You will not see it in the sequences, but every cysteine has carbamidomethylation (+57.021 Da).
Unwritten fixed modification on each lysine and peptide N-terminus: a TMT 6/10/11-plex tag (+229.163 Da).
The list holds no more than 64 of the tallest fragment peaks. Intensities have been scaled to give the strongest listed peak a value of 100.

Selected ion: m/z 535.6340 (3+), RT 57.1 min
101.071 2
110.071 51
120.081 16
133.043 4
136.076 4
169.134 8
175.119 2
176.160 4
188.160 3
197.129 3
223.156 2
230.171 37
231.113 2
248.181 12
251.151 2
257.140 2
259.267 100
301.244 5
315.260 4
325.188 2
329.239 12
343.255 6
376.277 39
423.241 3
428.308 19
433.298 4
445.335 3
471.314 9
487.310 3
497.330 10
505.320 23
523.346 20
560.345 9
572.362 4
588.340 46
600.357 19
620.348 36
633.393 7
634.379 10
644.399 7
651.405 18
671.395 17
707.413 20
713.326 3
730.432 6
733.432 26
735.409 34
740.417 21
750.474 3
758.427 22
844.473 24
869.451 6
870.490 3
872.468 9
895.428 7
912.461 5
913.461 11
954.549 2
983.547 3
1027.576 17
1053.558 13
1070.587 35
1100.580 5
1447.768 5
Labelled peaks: 376.277 = y1, 505.320 = y2, 620.348 = y3, 733.432 = y4, 870.490 = y5, 329.239 = b1, 428.308 = b2, 588.340 = b3, 735.409 = b4, 872.468 = b5, 1100.580 = b7, 487.310 = y2-18, 301.244 = a1, 560.345 = a3, 707.413 = a4, 844.473 = a5, 110.071 = imm H, 120.081 = imm F, 133.043 = imm C(cam), 230.171 = tag ion
Proposed peptide: VVCFHLDEK - confident
PTMs: only the fixed ones | Formula: C67[13C]8H119N15[15N]2O19S | Calculated mass: 1603.8798 Da | Precursor mass error: +0.2 ppm | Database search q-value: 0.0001 | From protein: Uncharacterized protein YwrF (ywrF, O05220) | Protein positions: 159-167 | Taxon: Bacillus subtilis | Residues whose order the peaks leave open: none

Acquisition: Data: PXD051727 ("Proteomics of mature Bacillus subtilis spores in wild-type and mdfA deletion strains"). Species sampled: Bacillus subtilis PY79. Experimental condition: strain: PY79; material: mature spores; extract: high pH reversed-phase peptide fraction; fraction: 5. Digestion enzyme: trypsin. MS used: Orbitrap Fusion.